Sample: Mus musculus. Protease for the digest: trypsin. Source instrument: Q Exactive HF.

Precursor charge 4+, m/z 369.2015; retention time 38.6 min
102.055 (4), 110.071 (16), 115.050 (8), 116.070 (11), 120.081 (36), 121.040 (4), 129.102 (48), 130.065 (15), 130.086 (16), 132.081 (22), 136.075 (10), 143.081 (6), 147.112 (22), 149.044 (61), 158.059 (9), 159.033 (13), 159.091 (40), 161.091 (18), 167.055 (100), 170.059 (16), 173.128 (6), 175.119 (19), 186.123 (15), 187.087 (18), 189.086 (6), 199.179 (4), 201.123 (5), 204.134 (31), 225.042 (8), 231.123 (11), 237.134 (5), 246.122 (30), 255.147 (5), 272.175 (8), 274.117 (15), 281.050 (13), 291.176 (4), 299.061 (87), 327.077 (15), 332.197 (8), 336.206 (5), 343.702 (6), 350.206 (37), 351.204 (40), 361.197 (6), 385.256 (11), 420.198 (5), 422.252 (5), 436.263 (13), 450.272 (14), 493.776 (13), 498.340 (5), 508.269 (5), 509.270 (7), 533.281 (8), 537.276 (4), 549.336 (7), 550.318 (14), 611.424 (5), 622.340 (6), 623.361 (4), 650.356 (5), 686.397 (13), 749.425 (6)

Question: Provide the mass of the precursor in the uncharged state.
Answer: By the relation M = (m/z − 1.00728) × 4, M is 1472.777 Da.

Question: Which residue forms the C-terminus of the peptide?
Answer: Lysine, symbol K.

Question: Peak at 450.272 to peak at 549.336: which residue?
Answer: The two peaks differ by 99.064; this matches valine (V), residue mass 99.068.

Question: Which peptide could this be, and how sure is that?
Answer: TSWLDGKHVVFGK
Estimated probability: 99%

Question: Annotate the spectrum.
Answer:
- 110.071: immonium H
- 120.081: immonium F
- 129.102: y1-H2O
- 130.086: y1-NH3
- 147.112: y1
- 159.091: immonium W
- 161.091: a2
- 186.123: y2-H2O
- 189.086: b2
- 204.134: y2
- 272.175: y7³⁺
- 291.176: y8³⁺
- 343.702: y6²⁺
- 351.204: y3
- 422.252: internal-GKHV
- 436.263: y8²⁺
- 450.272: y4
- 493.776: y9²⁺
- 549.336: y5
- 550.318: y10²⁺
- 686.397: y6

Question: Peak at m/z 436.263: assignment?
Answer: The peak at m/z 436.263 belongs to y8²⁺, i.e. the last 8 residues (GKHVVFGK), charge 2+.